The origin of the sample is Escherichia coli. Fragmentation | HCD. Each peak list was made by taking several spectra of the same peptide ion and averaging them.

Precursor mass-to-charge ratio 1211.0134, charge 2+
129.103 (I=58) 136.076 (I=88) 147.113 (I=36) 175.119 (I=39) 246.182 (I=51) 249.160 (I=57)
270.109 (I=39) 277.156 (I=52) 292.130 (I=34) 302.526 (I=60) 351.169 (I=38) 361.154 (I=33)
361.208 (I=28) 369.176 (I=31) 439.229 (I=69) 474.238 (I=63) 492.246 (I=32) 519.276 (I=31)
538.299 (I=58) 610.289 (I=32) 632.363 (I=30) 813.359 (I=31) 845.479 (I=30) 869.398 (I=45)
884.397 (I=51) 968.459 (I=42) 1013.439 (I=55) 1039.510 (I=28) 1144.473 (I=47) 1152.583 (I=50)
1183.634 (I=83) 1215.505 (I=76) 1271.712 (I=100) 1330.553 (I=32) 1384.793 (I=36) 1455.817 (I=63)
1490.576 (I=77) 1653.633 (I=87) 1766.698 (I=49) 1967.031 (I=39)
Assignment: LYSAGYLYC(+57.02)DAMEAC(+57.02)DVYTR 0.99
Modifications: carbamidomethylation on C9 and carbamidomethylation on C15
Molecular formula: C105H153N25O35S3
Theoretical neutral mass: 2420.0123 Da
Bond coverage: 14 of 19
Protein: Glutaminase 1 (glsA1, P77454)
Residues: 175-194
What each peak is:
ion	m/z
imm Y	136.076
y1	175.119
a2	249.160
b2	277.156
internal AGY	292.130
y3	439.229
b5-H2O	474.238
b5	492.246
y4	538.299
y6	813.359
y7	884.397
y8	1013.439
y9	1144.473
y10	1215.505
y11	1330.553
y12	1490.576
y13	1653.633
y14	1766.698